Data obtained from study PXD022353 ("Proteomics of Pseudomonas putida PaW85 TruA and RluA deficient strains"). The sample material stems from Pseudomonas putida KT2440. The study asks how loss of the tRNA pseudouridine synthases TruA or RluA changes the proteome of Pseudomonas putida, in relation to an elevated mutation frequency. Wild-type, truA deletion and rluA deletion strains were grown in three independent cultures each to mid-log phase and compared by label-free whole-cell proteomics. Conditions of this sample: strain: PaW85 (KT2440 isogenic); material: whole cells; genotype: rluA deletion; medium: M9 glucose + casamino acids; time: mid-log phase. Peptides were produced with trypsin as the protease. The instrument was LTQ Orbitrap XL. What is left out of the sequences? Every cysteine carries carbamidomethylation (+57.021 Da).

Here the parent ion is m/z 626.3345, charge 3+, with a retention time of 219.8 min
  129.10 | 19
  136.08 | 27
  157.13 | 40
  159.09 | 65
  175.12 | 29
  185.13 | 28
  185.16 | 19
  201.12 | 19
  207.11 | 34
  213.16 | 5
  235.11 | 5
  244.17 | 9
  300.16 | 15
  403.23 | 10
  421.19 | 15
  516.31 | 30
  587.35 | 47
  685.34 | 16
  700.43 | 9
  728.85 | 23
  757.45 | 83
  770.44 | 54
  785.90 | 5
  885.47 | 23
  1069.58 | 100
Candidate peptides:
#1 SFWVTGASNGLGLALVER - 90%
Modifications: none; Formula: C85H133N23O25; Precursor mass error: -1.4 ppm; Share of listed intensity explained: 60%; Backbone bonds with an ion: 8 of 17; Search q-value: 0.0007; Protein match: Short-chain dehydrogenase (PP_0738, Q88PW0); Measured neutral mass: 1875.982 Da
What each peak is:
  129.10 | 19 ?
  136.08 | 27 ?
  157.13 | 40 int LA-28
  159.09 | 65 Imm-W
  175.12 | 29 y1
  185.13 | 28 int LA
  185.16 | 19 int LV-28
  201.12 | 19 int VT
  207.11 | 34 a2
  213.16 | 5 int LV
  235.11 | 5 b2
  244.17 | 9 ?
  300.16 | 15 ?
  403.23 | 10 y3
  421.19 | 15 b3
  516.31 | 30 y4
  587.35 | 47 y5
  685.34 | 16 ?
  700.43 | 9 y6
  728.85 | 23 ?
  757.45 | 83 y7
  770.44 | 54 ?
  785.90 | 5 ?
  885.47 | 23 ?
  1069.58 | 100 ?